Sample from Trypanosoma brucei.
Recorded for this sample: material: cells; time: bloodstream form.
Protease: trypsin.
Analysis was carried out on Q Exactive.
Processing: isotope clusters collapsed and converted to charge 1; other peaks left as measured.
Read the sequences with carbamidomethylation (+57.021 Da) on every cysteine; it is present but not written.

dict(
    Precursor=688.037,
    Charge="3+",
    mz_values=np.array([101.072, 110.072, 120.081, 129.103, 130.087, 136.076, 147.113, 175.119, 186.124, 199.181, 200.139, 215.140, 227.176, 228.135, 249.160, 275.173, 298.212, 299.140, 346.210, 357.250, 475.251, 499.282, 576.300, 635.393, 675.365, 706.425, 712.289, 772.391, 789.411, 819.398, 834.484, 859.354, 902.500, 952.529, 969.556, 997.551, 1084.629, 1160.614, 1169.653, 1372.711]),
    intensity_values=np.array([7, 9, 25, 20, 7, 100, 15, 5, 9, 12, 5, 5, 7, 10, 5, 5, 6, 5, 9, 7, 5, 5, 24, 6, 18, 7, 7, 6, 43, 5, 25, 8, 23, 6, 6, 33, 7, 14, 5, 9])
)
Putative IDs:
#1 LTLHGLAQYYINVTEAQK (prob. 0.99)
Share of listed intensity explained: 76%; Organism: Trypanosoma brucei; Precursor neutral mass: 2061.089 Da; Order not shown by the fragments: L1-T2, L3-L6
Peak labels: {"imm Q": 101.072, "imm H": 110.072, "y1-H2O": 129.103, "y1-NH3": 130.087, "imm Y": 136.076, "y1": 147.113, "internal IN-CO": 200.139, "b2": 215.140, "internal IN": 228.135, "y2": 275.173, "y3": 346.210, "y4": 475.251, "b9 2+": 499.282, "y5": 576.300, "b6": 635.393, "y6": 675.365, "b7": 706.425, "y7-NH3": 772.391, "y7": 789.411, "b8": 834.484, "y8": 902.500, "a9": 969.556, "b9": 997.551, "b10": 1160.614}